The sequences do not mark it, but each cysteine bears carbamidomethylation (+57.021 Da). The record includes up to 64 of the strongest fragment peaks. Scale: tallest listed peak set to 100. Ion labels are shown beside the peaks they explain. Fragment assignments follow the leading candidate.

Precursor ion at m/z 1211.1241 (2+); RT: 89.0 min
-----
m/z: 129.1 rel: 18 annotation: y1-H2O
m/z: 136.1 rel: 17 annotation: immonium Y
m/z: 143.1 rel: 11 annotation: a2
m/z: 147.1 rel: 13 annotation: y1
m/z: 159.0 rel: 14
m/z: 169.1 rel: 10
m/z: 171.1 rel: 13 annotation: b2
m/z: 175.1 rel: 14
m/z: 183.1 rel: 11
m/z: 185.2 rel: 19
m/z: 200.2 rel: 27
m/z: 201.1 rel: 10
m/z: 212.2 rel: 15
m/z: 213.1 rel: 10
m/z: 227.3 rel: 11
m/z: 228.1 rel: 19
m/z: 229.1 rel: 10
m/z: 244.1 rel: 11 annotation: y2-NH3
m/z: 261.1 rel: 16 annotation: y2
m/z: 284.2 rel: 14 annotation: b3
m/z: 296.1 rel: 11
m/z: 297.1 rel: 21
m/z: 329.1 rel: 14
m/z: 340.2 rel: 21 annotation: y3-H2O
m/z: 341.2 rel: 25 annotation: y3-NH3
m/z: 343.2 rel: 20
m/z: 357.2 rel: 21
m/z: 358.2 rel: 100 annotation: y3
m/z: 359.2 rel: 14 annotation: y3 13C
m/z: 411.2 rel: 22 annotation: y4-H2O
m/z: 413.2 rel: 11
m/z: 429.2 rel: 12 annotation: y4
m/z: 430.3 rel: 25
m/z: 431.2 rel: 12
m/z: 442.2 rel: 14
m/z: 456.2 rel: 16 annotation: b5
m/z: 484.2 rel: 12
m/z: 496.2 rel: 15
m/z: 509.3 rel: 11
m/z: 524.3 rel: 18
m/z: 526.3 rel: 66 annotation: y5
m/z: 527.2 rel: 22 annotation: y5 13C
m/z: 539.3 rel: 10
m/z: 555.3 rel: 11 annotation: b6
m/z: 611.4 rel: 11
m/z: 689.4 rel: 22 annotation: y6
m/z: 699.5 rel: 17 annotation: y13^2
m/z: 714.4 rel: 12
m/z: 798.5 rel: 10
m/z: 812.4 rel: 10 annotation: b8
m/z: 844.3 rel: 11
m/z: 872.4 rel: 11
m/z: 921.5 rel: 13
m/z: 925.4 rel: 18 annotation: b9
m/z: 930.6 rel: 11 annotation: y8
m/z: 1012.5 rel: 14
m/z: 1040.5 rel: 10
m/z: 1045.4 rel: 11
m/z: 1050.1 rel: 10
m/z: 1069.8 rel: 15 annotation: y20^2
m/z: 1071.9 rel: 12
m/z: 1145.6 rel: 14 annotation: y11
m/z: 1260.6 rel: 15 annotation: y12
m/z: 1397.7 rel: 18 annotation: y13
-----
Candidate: AVIDGVEQLVHDGSALQYPAPNK
Estimated confidence: 99%
Modifications: none
Formula: C107H169N29O35
Monoisotopic mass: 2420.2336 Da
Mass error: +0.0 ppm
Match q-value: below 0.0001
Species: Mycolicibacterium smegmatis
Precursor neutral mass: 2420.234 Da
Stretches of unproven order: A1-V2, D4-G5, E7-Q8, G13-A15, L16-Q17

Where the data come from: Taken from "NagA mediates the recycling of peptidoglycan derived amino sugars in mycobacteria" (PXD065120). This sample is of Mycolicibacterium smegmatis origin. The sample: material: whole cells; medium: Middlebrook 7H9; time: mid-exponential phase (OD600 0.8); genotype: nagA deletion mutant. Digestion enzyme: trypsin. The peptides were measured on Orbitrap Fusion. Expect fragment mass errors of up to 0.5 m/z.